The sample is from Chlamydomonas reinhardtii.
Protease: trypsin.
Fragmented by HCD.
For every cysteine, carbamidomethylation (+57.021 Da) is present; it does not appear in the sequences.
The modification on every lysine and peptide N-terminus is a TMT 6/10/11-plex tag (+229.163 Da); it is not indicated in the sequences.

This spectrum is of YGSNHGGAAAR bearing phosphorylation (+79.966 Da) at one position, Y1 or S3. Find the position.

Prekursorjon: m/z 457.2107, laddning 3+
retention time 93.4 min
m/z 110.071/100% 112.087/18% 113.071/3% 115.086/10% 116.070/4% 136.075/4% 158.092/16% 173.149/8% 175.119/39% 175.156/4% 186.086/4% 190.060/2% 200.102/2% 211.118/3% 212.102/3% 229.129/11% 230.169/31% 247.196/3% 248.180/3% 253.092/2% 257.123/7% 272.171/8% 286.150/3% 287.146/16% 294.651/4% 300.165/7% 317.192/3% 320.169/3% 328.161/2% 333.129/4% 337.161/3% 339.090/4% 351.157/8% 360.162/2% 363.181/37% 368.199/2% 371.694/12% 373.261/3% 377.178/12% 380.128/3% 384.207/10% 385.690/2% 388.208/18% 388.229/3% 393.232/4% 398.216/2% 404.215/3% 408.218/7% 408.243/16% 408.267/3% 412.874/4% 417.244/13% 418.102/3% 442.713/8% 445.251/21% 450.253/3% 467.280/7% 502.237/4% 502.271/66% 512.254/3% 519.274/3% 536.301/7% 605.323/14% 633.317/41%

The ions b1 at 393.232 and b2 at 450.253 fit S3 and not Y1. The peptide is YGS(+79.97)NHGGAAAR, with the modification on S3.

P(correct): 99%
Peak identities: [(175.119, "y1"), (317.192, "y3"), (388.229, "y4"), (445.251, "y5"), (502.271, "y6"), (320.169, "y7 2+"), (393.232, "b1"), (450.253, "b2"), (158.092, "y1-NH3"), (229.129, "y2-NH3"), (300.165, "y3-NH3"), (519.274, "b3-H3PO4"), (633.317, "b4-H3PO4"), (385.690, "b5-H3PO4 2+"), (442.713, "b7-H3PO4 2+"), (186.086, "GGA internal"), (200.102, "GAA internal"), (257.123, "GGAA internal"), (110.071, "imm(H)"), (112.087, "imm(R-NH3)"), (136.075, "imm(Y)"), (230.169, "whole tag")]